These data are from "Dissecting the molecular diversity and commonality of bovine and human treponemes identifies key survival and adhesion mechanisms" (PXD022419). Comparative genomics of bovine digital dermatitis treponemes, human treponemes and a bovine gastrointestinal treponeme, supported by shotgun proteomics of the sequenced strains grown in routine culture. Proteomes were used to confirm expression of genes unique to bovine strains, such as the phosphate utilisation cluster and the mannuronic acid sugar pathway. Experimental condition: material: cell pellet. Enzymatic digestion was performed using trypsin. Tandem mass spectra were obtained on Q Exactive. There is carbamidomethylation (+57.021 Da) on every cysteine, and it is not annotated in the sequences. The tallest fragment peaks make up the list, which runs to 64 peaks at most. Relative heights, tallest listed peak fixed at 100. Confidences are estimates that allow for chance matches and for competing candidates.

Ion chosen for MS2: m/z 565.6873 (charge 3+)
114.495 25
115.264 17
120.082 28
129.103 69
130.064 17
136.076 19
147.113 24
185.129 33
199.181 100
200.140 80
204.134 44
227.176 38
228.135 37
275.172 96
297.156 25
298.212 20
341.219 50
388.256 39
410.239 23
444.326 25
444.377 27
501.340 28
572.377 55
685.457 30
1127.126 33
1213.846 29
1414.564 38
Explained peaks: 129.10 y1-H2O, 147.11 y1, 185.13 internal-LA, 199.18 a2, 200.14 internal-IN-CO, 204.13 y2, 227.18 b2, 228.14 internal-IN, 275.17 y3, 298.21 internal-LAL, 341.22 b3, 388.26 y4, 501.34 y5, 572.38 y6, 685.46 y7
Suggested sequence: LINISLINELALLAGK
Reliability: almost certain, 99%
Chemical formula: C78H139N19O22
Calculated mass: 1694.0342 Da
Bonds covered: 9 of 15
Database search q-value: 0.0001
Precursor neutral mass: 1694.040 Da